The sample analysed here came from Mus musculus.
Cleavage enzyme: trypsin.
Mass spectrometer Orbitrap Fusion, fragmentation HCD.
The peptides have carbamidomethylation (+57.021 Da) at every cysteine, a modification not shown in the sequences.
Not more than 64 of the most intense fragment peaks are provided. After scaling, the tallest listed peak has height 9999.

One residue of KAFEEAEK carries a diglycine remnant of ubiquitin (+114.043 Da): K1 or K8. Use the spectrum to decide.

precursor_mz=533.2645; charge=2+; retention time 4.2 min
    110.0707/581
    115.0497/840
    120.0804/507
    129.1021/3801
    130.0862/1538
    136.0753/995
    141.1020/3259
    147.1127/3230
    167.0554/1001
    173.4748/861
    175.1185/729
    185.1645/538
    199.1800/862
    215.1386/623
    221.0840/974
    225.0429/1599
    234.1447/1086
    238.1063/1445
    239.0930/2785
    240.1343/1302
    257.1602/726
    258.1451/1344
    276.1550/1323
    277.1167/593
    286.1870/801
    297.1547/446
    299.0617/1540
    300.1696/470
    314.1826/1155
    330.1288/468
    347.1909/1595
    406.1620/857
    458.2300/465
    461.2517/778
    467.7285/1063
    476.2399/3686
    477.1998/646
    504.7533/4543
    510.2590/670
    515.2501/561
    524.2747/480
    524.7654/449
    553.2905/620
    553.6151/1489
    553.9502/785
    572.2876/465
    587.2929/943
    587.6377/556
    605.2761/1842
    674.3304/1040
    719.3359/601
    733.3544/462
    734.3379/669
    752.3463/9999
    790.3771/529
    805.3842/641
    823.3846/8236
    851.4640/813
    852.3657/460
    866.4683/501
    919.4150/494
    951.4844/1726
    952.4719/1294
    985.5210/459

Assigned site K1: K[GG]AFEEAEK. Placement on K1 fits y4 at 476.2399, y6 at 752.3463 and y7 at 823.3846; placement on K8 does not.

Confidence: 0.99
Annotated peaks:
120.0804: immonium F
129.1021: y1-18
130.0862: y1-17
147.1127: y1
258.1451: y2-18
276.1550: y2
277.1167: int. FE
286.1870: a2
297.1547: b2-17
314.1826: b2
330.1288: int. EEA
347.1909: y3
406.1620: int. FEE
458.2300: y4-18
461.2517: b3
476.2399: y4
477.1998: int. AFEE
572.2876: b4-18
605.2761: y5
719.3359: b5
734.3379: y6-18
752.3463: y6
790.3771: b6
823.3846: y7
919.4150: b7